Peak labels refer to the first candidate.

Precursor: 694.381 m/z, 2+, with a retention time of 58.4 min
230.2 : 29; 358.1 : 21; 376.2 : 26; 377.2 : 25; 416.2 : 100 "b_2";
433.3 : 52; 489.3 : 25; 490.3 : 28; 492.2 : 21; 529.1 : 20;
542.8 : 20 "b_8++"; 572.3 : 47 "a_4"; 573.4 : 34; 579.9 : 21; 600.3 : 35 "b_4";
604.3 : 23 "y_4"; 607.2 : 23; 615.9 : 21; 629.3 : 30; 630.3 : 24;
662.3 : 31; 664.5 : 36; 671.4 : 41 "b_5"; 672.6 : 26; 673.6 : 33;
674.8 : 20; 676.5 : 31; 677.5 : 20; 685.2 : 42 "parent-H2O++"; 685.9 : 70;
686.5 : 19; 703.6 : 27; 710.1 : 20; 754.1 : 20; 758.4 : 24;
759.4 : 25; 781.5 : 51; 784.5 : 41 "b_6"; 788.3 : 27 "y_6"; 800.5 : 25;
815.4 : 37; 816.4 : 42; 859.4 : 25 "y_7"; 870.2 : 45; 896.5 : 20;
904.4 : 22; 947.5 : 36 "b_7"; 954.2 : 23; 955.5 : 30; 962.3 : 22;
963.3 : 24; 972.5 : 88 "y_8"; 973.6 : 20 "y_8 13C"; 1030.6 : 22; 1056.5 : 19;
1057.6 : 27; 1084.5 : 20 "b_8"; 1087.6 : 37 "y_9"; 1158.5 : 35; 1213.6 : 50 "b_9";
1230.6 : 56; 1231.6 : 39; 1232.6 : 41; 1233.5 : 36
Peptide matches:
#1 [TMT6plex]-ADLAAIYHER: 0.99
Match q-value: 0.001
Protein: Glycerophosphocholine cholinephosphodiesterase ENPP6 (ENPP6, Q6UWR7)
Species: Homo sapiens
Neutral mass: 1386.747 Da

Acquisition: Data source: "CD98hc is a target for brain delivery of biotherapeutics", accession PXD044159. Source species: Homo sapiens. Digestion: trypsin. Fragmentation: CID; instrument: Orbitrap Fusion. Fragment m/z values are accurate only to about 0.5.